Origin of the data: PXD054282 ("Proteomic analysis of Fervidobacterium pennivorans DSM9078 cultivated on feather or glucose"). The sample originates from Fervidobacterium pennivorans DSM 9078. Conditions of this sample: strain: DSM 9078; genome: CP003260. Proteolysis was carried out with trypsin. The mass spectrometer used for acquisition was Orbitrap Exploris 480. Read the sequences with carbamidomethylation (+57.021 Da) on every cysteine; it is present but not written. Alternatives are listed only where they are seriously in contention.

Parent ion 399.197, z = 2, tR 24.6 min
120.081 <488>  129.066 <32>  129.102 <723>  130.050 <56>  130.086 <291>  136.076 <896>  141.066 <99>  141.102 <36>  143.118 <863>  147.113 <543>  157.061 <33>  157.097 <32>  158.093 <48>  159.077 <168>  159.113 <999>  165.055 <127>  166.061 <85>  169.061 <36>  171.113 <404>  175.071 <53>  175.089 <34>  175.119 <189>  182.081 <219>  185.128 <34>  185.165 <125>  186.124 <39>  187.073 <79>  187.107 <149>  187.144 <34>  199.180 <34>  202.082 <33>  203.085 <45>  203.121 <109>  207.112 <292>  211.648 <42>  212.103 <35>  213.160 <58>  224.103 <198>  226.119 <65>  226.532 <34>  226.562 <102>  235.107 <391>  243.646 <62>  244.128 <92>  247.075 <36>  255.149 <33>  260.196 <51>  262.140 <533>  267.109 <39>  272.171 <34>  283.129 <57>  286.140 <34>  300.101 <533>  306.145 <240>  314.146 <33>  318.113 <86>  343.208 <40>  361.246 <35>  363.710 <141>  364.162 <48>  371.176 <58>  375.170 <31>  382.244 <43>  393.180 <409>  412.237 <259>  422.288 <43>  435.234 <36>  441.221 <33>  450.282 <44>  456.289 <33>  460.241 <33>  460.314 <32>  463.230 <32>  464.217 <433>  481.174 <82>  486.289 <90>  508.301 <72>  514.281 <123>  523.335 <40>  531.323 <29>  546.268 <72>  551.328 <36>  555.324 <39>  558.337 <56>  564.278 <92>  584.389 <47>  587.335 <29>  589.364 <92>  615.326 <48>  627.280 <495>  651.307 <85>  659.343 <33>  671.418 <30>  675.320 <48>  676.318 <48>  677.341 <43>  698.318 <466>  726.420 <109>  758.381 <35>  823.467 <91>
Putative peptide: VAYAMDK 99%
Molecular formula: C35H56N8O11S; Share of listed intensity explained: 46%; Bond coverage: 6 of 6; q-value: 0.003; Taxon: Fervidobacterium pennivorans; Neutral mass: 796.379 Da
Ions assigned: 129.102: y(1)-18; 130.086: y(1)-17; 136.076: Y immonium; 143.118: a(2); 147.113: y(1); 171.113: b(2); 244.128: y(2)-18; 262.140: y(2); 306.145: internal AYA; 314.146: y(5)^2; 318.113: internal AMD; 375.170: y(3)-18; 393.180: y(3); 464.217: y(4); 481.174: internal YAMD; 627.280: y(5); 698.318: y(6)